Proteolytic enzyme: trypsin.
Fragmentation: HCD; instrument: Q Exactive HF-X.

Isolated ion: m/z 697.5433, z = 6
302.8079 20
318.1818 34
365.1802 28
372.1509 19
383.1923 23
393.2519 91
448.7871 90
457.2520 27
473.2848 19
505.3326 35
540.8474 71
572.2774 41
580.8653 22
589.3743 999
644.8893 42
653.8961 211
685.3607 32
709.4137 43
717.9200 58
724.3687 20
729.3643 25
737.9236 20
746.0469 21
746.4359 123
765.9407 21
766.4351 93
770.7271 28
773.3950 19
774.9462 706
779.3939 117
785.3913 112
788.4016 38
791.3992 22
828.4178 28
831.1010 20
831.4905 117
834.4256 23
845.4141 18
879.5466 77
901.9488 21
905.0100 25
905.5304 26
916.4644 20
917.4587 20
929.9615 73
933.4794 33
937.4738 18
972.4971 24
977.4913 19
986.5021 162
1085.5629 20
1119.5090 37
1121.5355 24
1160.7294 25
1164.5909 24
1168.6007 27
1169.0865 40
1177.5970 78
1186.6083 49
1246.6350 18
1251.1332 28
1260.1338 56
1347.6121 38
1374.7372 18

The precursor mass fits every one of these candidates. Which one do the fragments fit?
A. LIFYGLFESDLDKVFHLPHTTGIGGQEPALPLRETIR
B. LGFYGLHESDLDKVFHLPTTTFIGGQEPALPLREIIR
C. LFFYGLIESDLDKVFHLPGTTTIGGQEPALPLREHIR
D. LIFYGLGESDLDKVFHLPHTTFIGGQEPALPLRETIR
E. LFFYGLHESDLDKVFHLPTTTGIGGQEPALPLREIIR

Candidate B.

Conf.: very high, 99%
Labelled peaks:
589.3743 y(10)^2+
774.9462 y(14)^2+
653.8961 y(11)^2+
986.5021 b(17)^2+
746.4359 y(13)^2+
831.4905 y(15)^2+
766.4351 y(14)-NH3^2+
393.2519 y(10)^3+
448.7871 y(7)^2+
1177.5970 b(21)-H2O^2+
879.5466 y(7)-NH3
929.9615 b(16)^2+
540.8474 y(9)^2+
717.9200 y(12)^2+
1260.1338 b(22)^2+
1186.6083 b(21)^2+
709.4137 y(12)-NH3^2+
644.8893 y(11)-H2O^2+
1347.6121 b(12)
788.4016 b(7)
1119.5090 b(10)
505.3326 y(8)^2+
318.1818 b(3)
1251.1332 b(22)-H2O^2+
1160.7294 y(10)-NH3
729.3643 b(13)-H2O^2+
791.3992 b(21)^3+
580.8653 y(10)-NH3^2+
765.9407 y(14)-H2O^2+
917.4587 b(8)
1085.5629 b(19)^2+
737.9236 y(13)-NH3^2+
977.4913 b(17)-H2O^2+
372.1509 int(GGQE)